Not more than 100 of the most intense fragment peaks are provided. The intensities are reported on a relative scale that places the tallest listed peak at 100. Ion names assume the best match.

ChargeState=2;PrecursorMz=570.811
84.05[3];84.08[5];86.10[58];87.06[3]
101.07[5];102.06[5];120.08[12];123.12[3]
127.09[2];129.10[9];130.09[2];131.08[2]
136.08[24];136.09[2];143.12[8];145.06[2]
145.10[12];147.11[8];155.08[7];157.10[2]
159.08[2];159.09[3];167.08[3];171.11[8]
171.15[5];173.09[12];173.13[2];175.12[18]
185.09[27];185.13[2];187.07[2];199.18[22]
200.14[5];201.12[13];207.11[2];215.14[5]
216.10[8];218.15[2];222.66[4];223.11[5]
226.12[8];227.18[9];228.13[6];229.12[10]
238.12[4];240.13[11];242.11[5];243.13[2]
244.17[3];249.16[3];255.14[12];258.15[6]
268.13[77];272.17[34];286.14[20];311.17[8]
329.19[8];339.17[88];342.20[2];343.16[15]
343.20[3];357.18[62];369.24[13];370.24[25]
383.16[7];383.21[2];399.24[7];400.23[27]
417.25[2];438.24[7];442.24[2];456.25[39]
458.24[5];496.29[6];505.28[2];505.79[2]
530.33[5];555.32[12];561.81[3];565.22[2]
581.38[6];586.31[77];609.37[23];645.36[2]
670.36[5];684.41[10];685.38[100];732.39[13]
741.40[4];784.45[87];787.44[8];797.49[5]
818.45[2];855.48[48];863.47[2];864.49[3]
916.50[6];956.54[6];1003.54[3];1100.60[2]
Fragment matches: 175.12 y1 +R, 272.17 y2 +P, 400.23 y3 +Q, 586.31 y4 +W, 685.38 y5 +V, 343.20 y5++, 784.45 y6 +V, 855.48 y7 +A, 956.54 y8 +T, 185.09 b2 +(+42.01)-AA, 286.14 b3 +T, 357.18 b4 +A, 456.25 b5 +V, 555.32 b6 +V, 741.40 b7 +W, 255.14 y2-NH3, 383.21 y3-NH3, 505.28 y9-H2O++, 167.08 b2-H2O, 268.13 b3-H2O, 339.17 b4-H2O, 438.24 b5-H2O, 157.10 a2, 258.15 a3, 561.81 parent-H2O++, 143.12 AV-CO internal, 145.10 AT-CO internal, 155.08 AT-H2O internal, 171.11 AV internal, 173.09 AT internal, 226.12 QP internal, 84.05 Imm-Q-NH3, 101.07 Imm-Q, 159.09 Imm-W
Rank 1: (+42.01)-AATAVVWQPR (99%)
Modifications: acetylation on the N-terminus | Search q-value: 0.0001

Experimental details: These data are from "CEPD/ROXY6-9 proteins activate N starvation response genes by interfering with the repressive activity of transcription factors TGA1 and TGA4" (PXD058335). The biological source of the sample is Arabidopsis thaliana. Sample conditions: strain: Col-0; material: root; treatment: biotin 150 µM, 1 h; extract: streptavidin pull-down of biotinylated proteins. The protease used was trypsin. Instrument for these spectra: Q Exactive HF. These are deconvoluted peaks, so an ion of higher charge, the precursor included, can appear at its 1+ m/z.